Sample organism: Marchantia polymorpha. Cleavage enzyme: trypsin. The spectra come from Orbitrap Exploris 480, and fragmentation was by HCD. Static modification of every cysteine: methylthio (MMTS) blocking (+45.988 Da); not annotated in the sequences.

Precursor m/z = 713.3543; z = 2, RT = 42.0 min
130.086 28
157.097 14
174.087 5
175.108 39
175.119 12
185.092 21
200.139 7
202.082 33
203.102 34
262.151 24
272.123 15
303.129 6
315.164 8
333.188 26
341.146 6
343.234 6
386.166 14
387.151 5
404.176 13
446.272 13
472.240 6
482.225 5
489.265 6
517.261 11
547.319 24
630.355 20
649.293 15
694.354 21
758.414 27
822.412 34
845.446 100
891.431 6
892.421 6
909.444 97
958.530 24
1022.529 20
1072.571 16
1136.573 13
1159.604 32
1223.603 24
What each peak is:
175.119  y1 +R
262.151  y2 +S
333.188  y3 +A
446.272  y4 +L
547.319  y5 +T
694.354  y6 +M[Oxidation]
822.412  y7 +Q
909.444  y8 +S
1022.529  y9 +L
1136.573  y10 +N
1223.603  y11 +S
203.102  b2 +TT
404.176  b4 +SN
517.261  b5 +L
630.355  y6-CH4SO
758.414  y7-CH4SO
845.446  y8-CH4SO
891.431  y8-H2O
892.421  y8-NH3
958.530  y9-CH4SO
1072.571  y10-CH4SO
1159.604  y11-CH4SO
185.092  b2-H2O
272.123  b3-H2O
386.166  b4-H2O
387.151  b4-NH3
175.108  a2
489.265  a5
174.087  internal SN-CO
202.082  internal SN
303.129  internal TSN
315.164  internal SNL
Assignment: TTSNLSQM[Oxidation]TLASR
P(correct): 0.99
Also possible: none in contention
Chemical formula: C56H100N18O23S
Monoisotopic mass: 1424.6929 Da
Error: +0.8 ppm
Explained intensity: 90%
Backbone bonds with an ion: 11 of 12
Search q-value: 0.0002
Protein match: Transmembrane protein (Mp_6g14800, A0AAF6BS42)
Organism: Marchantia polymorpha